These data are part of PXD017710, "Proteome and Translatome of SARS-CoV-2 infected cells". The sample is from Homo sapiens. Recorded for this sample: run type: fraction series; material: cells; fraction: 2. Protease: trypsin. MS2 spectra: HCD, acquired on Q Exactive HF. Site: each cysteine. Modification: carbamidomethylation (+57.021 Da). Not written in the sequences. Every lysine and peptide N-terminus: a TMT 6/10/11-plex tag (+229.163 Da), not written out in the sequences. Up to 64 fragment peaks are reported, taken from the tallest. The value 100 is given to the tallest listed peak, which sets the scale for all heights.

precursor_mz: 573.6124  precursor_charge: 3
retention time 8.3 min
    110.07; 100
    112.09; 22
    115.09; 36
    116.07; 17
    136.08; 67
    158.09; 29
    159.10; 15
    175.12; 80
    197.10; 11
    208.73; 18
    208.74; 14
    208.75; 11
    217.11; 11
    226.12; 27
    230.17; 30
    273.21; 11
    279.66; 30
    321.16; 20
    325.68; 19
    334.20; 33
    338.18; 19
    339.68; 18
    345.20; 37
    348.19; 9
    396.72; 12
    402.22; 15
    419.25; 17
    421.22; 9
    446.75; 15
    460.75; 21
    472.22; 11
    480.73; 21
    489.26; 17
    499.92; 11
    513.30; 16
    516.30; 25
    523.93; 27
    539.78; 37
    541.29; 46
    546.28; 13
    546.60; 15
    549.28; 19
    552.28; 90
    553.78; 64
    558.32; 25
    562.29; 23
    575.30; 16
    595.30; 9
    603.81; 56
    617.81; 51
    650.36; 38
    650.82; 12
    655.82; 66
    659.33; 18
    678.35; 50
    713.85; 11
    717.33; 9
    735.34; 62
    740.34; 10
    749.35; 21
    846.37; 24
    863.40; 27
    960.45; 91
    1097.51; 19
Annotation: 110.07: imm. H, 112.09: imm. R-NH3, 136.08: imm. Y, 158.09: y1-NH3, 175.12: y1, 230.17: tag ion, 279.66: b3++, 321.16: y2-NH3, 338.18: y2, 339.68: b4-NH3++, 345.20: b1, 348.19: b4++, 396.72: b5++, 402.22: b2, 421.22: y3-CH4SO, 460.75: b6++, 489.26: b7++, 541.29: b3-NH3, 549.28: y4-CH4SO, 552.28: precursor-CH4SO+++, 553.78: b8++, 558.32: b3, 617.81: b9++, 678.35: b4-NH3, 735.34: y6-CH4SO, 863.40: y7-CH4SO, 960.45: y8-CH4SO, 1097.51: y9-CH4SO
Rank 1: DGRHPQGEQM[+15.9949]YR
Certainty: very high, 99%
PTMs: oxidation on M10
Precursor error: -0.2 ppm
Matched intensity: 59%
Backbone bonds with an ion: 11 of 11
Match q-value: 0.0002
Species: Homo sapiens
Measured neutral mass: 1717.815 Da